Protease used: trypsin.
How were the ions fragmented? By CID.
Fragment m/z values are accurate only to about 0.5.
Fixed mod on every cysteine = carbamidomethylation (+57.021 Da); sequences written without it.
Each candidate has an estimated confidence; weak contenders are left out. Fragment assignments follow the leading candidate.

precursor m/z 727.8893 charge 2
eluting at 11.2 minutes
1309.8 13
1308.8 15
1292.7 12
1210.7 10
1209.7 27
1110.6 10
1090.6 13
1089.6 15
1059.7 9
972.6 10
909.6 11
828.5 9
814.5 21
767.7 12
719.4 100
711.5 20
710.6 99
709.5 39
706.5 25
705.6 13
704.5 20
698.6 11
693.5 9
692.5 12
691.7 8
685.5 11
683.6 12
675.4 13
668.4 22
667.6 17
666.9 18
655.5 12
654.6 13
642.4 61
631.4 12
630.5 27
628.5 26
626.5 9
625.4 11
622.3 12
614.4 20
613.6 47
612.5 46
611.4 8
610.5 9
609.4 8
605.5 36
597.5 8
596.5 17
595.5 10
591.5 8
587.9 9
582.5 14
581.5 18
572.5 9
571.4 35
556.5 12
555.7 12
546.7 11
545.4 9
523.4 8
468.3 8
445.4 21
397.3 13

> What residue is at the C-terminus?
Lysine (K).

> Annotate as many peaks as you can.
556.5 (b5), 613.6 (b6 +G), 710.6 (b7 +P), 909.6 (b9 +QA), 1110.6 (b11 +SN), 1209.7 (b12 +V), 605.5 (b12^2), 1308.8 (b13 +V), 595.5 (b6-18), 692.5 (b7-18), 719.4 (p-18^2), 711.5 (b7 iso1), 1210.7 (b12 iso1), 1309.8 (b13 iso1)

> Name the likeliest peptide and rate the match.
VEGNRGPQASNVVK
Probability: 95%
Not ruled out: none in contention

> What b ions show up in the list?
b5, b6, b7, b9, b11, b12 and b13.

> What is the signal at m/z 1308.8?
m/z 1308.8 is b13: the first 13 residues (VEGNRGPQASNVV), charge 1+.

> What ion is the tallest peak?
The identity of the m/z 719.4 peak is p-18^2: the whole peptide after loss of water.